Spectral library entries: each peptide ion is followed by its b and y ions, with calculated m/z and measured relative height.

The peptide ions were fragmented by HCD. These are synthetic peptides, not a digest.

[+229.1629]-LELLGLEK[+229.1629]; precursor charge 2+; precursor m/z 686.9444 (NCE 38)
m/z 343.254 intensité 0.52 b1
m/z 376.276 intensité 0.55 y1
m/z 472.297 intensité 1.00 b2
m/z 505.318 intensité 0.31 y2
m/z 585.381 intensité 0.73 b3
m/z 618.402 intensité 0.18 y3
m/z 675.424 intensité 0.83 y4
m/z 698.465 intensité 0.47 b4
m/z 755.486 intensité 0.32 b5
m/z 788.508 intensité 0.43 y5
m/z 868.570 intensité 0.17 b6
m/z 901.592 intensité 0.26 y6
m/z 997.613 intensité 0.15 b7
m/z 1030.635 intensité 0.26 y7

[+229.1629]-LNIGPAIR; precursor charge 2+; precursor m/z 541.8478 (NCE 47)
m/z 175.119 intensité 1.00 y1
m/z 343.254 intensité 0.37 b1
m/z 456.293 intensité 0.13 y4
m/z 457.297 intensité 0.69 b2
m/z 513.314 intensité 0.14 y5
m/z 570.381 intensité 0.15 b3
m/z 626.398 intensité 0.08 y6
m/z 627.403 intensité 0.65 b4
m/z 724.456 intensité 0.08 b5
m/z 740.441 intensité 0.20 y7
m/z 795.493 intensité 0.15 b6

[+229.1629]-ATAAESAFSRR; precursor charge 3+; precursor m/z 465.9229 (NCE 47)
m/z 166.114 intensité 0.02 y2^2
m/z 175.119 intensité 1.00 y1
m/z 209.630 intensité 0.03 y3^2
m/z 283.164 intensité 0.05 y4^2
m/z 301.207 intensité 0.39 b1
m/z 318.682 intensité 0.05 y5^2
m/z 331.220 intensité 0.02 y2
m/z 362.198 intensité 0.12 y6^2
m/z 402.255 intensité 0.61 b2
m/z 418.252 intensité 0.03 y3
m/z 426.720 intensité 0.02 y7^2
m/z 462.238 intensité 0.04 y8^2
m/z 473.292 intensité 0.77 b3
m/z 497.757 intensité 0.02 y9^2
m/z 544.329 intensité 0.37 b4
m/z 565.320 intensité 0.02 y4
m/z 673.372 intensité 0.12 b5
m/z 723.390 intensité 0.02 y6
m/z 760.404 intensité 0.04 b6

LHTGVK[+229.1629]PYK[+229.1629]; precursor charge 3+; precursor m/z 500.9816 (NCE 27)
m/z 251.150 intensité 0.41 b2
m/z 352.198 intensité 0.06 b3
m/z 376.276 intensité 0.09 y1
m/z 433.276 intensité 0.19 b6^2
m/z 497.328 intensité 0.14 y4^2
m/z 546.863 intensité 0.03 y5^2
m/z 575.373 intensité 0.27 y6^2
m/z 625.897 intensité 1.00 y7^2
m/z 636.392 intensité 0.19 y3

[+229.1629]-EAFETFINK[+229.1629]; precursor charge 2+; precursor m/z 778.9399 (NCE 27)
m/z 359.213 intensité 1.00 b1
m/z 376.276 intensité 0.59 y1
m/z 430.250 intensité 0.63 b2
m/z 490.319 intensité 0.90 y2
m/z 577.318 intensité 0.52 b3
m/z 603.403 intensité 0.42 y3
m/z 706.361 intensité 0.79 b4
m/z 750.471 intensité 0.71 y4
m/z 807.409 intensité 0.51 b5
m/z 851.519 intensité 0.79 y5
m/z 954.477 intensité 0.49 b6
m/z 980.561 intensité 0.51 y6
m/z 1067.561 intensité 0.52 b7
m/z 1127.630 intensité 0.51 y7
m/z 1181.604 intensité 0.29 b8
m/z 1198.667 intensité 0.70 y8

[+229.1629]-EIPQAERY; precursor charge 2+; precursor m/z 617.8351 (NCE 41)
m/z 182.081 intensité 0.05 y1
m/z 338.182 intensité 0.18 y2
m/z 359.213 intensité 0.96 b1
m/z 467.225 intensité 0.03 y3
m/z 472.297 intensité 1.00 b2
m/z 527.298 intensité 0.04 b7^2
m/z 538.262 intensité 0.05 y4
m/z 569.350 intensité 0.05 b3
m/z 666.321 intensité 0.03 y5
m/z 697.408 intensité 0.25 b4
m/z 763.373 intensité 0.31 y6
m/z 768.445 intensité 0.09 b5
m/z 876.457 intensité 0.18 y7
m/z 897.488 intensité 0.08 b6

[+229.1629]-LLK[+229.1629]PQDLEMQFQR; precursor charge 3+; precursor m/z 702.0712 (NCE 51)
m/z 175.119 intensité 0.55 y1
m/z 303.178 intensité 0.07 y2
m/z 343.254 intensité 1.00 b1
m/z 355.176 intensité 0.02 y5^2
m/z 407.302 intensité 0.25 b3^2
m/z 450.246 intensité 0.09 y3
m/z 456.338 intensité 0.41 b2
m/z 519.857 intensité 0.07 b5^2
m/z 577.371 intensité 0.66 b6^2
m/z 633.913 intensité 0.06 b7^2
m/z 709.345 intensité 0.16 y5
m/z 813.596 intensité 0.04 b3
m/z 838.388 intensité 0.04 y6
m/z 951.472 intensité 0.19 y7
m/z 1066.499 intensité 0.02 y8
m/z 1153.734 intensité 0.01 b6
m/z 1194.557 intensité 0.01 y9
m/z 1291.610 intensité 0.06 y10

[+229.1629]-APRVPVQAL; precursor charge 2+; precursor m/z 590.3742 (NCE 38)
m/z 132.102 intensité 0.25 y1
m/z 203.139 intensité 0.22 y2
m/z 301.207 intensité 0.49 b1
m/z 327.218 intensité 0.09 b4^2
m/z 331.198 intensité 0.10 y3
m/z 375.745 intensité 0.08 b5^2
m/z 425.279 intensité 0.20 b6^2
m/z 489.308 intensité 1.00 b7^2
m/z 524.827 intensité 0.39 b8^2
m/z 527.319 intensité 0.14 y5
m/z 554.361 intensité 0.08 b3
m/z 626.387 intensité 0.02 y6
m/z 653.430 intensité 0.04 b4
m/z 849.551 intensité 0.08 b6
m/z 879.541 intensité 0.30 y8
m/z 977.609 intensité 0.06 b7
m/z 1048.646 intensité 0.02 b8

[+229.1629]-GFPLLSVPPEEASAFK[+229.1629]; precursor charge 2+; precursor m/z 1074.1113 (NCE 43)
m/z 287.192 intensité 0.61 b1
m/z 376.276 intensité 0.30 y1
m/z 434.260 intensité 1.00 b2
m/z 523.344 intensité 0.26 y2
m/z 531.313 intensité 0.19 b3
m/z 594.381 intensité 0.15 y3
m/z 602.824 intensité 0.04 y9^2
m/z 644.397 intensité 0.51 b4
m/z 681.413 intensité 0.16 y4
m/z 752.450 intensité 0.12 y5
m/z 757.481 intensité 0.33 b5
m/z 844.513 intensité 0.33 b6
m/z 881.493 intensité 0.06 y6
m/z 943.581 intensité 0.03 b7
m/z 1010.536 intensité 0.03 y7
m/z 1107.588 intensité 0.12 y8
m/z 1204.641 intensité 0.29 y9
m/z 1390.742 intensité 0.01 y11

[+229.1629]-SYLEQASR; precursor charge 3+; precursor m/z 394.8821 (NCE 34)
m/z 175.119 intensité 0.40 y1
m/z 262.151 intensité 0.10 y2
m/z 333.188 intensité 0.17 y3
m/z 461.247 intensité 0.31 y4
m/z 480.266 intensité 1.00 b2
m/z 590.289 intensité 0.19 y5
m/z 593.350 intensité 0.12 b3
m/z 703.373 intensité 0.07 y6
m/z 722.392 intensité 0.01 b4

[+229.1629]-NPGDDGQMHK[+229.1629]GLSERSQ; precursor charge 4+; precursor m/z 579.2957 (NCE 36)
m/z 147.076 intensité 0.23 y1
m/z 234.108 intensité 0.03 y2
m/z 344.213 intensité 0.78 b1
m/z 390.210 intensité 0.04 y3
m/z 424.240 intensité 0.32 y9^3
m/z 467.921 intensité 0.12 y10^3
m/z 498.287 intensité 0.16 b3
m/z 513.598 intensité 0.20 b10^3
m/z 519.252 intensité 0.04 y4
m/z 529.614 intensité 0.33 y12^3
m/z 532.605 intensité 0.12 b11^3
m/z 567.327 intensité 0.90 y8^2
m/z 567.956 intensité 0.16 y13^3
m/z 570.300 intensité 0.15 b12^3
m/z 591.264 intensité 0.09 b9^2
m/z 599.310 intensité 0.03 b13^3
m/z 606.284 intensité 0.26 y5
m/z 613.314 intensité 0.38 b4
m/z 635.857 intensité 1.00 y9^2
m/z 642.324 intensité 0.04 b14^3
m/z 657.657 intensité 0.14 y16^3
m/z 701.377 intensité 0.60 y10^2
m/z 719.368 intensité 0.13 y6
m/z 728.341 intensité 0.49 b5
m/z 765.406 intensité 0.05 y11^2
m/z 776.390 intensité 0.52 y7
m/z 785.363 intensité 0.25 b6
m/z 793.917 intensité 0.09 y12^2
m/z 851.431 intensité 0.05 y13^2
m/z 913.421 intensité 0.39 b7
m/z 985.981 intensité 0.04 y16^2
m/z 1044.462 intensité 0.13 b8

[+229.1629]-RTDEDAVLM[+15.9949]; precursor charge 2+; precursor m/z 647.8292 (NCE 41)
m/z 166.053 intensité 0.36 y1
m/z 279.137 intensité 0.11 y2
m/z 366.198 intensité 0.04 b4^2
m/z 386.271 intensité 0.03 b1
m/z 423.711 intensité 1.00 b5^2
m/z 459.230 intensité 0.29 b6^2
m/z 487.319 intensité 0.01 b2
m/z 508.764 intensité 0.11 b7^2
m/z 565.306 intensité 0.02 b8^2
m/z 602.346 intensité 0.13 b3
m/z 731.389 intensité 0.04 b4
m/z 846.415 intensité 0.63 b5
m/z 917.453 intensité 0.32 b6
m/z 1016.521 intensité 0.09 b7

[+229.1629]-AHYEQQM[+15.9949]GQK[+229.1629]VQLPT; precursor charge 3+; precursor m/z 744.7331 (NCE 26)
m/z 217.118 intensité 1.00 y2
m/z 330.202 intensité 0.17 y3
m/z 429.719 intensité 0.09 b5^2
m/z 438.266 intensité 0.03 b2
m/z 493.748 intensité 0.24 b6^2
m/z 567.266 intensité 0.17 b7^2
m/z 659.806 intensité 0.06 b9^2
m/z 730.372 intensité 0.11 b4
m/z 838.435 intensité 0.12 b10^2
m/z 858.431 intensité 0.07 b5
m/z 887.969 intensité 0.27 b11^2
m/z 914.587 intensité 0.06 y6
m/z 951.998 intensité 0.39 b12^2
m/z 1008.540 intensité 0.75 b13^2
m/z 1099.667 intensité 0.07 y8